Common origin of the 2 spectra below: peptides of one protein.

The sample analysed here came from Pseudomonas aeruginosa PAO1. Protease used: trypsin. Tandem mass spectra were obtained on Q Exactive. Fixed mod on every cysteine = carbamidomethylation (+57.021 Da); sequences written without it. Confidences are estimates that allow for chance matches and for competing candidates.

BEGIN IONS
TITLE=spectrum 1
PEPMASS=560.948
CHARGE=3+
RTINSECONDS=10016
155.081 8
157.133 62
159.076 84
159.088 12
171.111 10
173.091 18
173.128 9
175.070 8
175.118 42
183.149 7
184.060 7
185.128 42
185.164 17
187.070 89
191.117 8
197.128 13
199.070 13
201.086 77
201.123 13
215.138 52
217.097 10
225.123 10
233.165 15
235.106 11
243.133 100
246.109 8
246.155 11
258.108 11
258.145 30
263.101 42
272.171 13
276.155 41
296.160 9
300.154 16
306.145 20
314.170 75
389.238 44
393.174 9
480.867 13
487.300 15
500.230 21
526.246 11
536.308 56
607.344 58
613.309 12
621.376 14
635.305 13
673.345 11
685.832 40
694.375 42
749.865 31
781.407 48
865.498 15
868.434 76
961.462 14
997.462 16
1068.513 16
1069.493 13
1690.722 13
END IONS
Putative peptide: GELEALAESSSAFIEK
Posterior probability: 99%
Peak assignments:
m/z 157.133: AL-CO internal
m/z 159.076: a2
m/z 173.091: EA-CO internal
m/z 175.070: SS internal
m/z 185.128: AL internal
m/z 187.070: b2
m/z 201.086: EA internal
m/z 215.138: EL-CO internal
m/z 225.123: EL-H2O internal
m/z 243.133: EL internal
m/z 246.109: SSA internal
m/z 258.145: y2-H2O
m/z 276.155: y2
m/z 296.160: LEA-H2O internal
m/z 300.154: b3
m/z 306.145: SAF internal
m/z 314.170: LEA internal
m/z 389.238: y3
m/z 393.174: SSAF internal
m/z 500.230: b5
m/z 526.246: y10-NH3^2+
m/z 536.308: y4
m/z 607.344: y5
m/z 613.309: b6
m/z 694.375: y6
m/z 781.407: y7
m/z 868.434: y8
m/z 1068.513: y10

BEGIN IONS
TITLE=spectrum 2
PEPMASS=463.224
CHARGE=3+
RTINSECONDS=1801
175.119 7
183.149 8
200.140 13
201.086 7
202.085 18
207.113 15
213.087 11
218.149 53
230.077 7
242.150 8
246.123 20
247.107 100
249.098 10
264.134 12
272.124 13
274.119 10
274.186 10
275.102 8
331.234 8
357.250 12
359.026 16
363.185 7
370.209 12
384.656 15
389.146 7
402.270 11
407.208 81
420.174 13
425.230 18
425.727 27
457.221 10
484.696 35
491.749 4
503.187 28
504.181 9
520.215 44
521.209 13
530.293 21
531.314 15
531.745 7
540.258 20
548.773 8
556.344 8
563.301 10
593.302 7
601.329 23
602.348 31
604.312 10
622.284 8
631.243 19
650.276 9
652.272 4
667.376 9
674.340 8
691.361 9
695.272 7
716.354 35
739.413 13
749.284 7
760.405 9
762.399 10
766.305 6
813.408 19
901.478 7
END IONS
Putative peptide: QYNDQHAEAIAK
Posterior probability: 99%
Peak assignments:
m/z 200.140: y2-H2O
m/z 201.086: AE internal
m/z 218.149: y2
m/z 230.077: ND internal
m/z 264.134: a2
m/z 272.124: AEA internal
m/z 274.119: b2-H2O
m/z 275.102: b2-NH3
m/z 331.234: y3
m/z 370.209: y7^2+
m/z 384.656: b6-H2O^2+
m/z 389.146: b3-NH3
m/z 402.270: y4
m/z 420.174: b7-H2O^2+
m/z 425.230: y8-H2O^2+
m/z 425.727: y8-NH3^2+
m/z 457.221: precursor-H2O^3+
m/z 484.696: b8-H2O^2+
m/z 491.749: y9^2+
m/z 503.187: b4-H2O
m/z 504.181: b4-NH3
m/z 520.215: b9-H2O^2+
m/z 521.209: b4
m/z 531.314: y5
m/z 540.258: y10-NH3^2+
m/z 548.773: y10^2+
m/z 602.348: y6
m/z 631.243: b5-H2O
m/z 739.413: y7

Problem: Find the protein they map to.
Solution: Beta-ketodecanoyl-[acyl-carrier-protein] synthase (PA3286, Q9HYV7).

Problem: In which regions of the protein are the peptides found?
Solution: QYNDQHAEAIAK (10-21), GELEALAESSSAFIEK (22-37).

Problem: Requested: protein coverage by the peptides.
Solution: Covered residues: 28/350 (8%).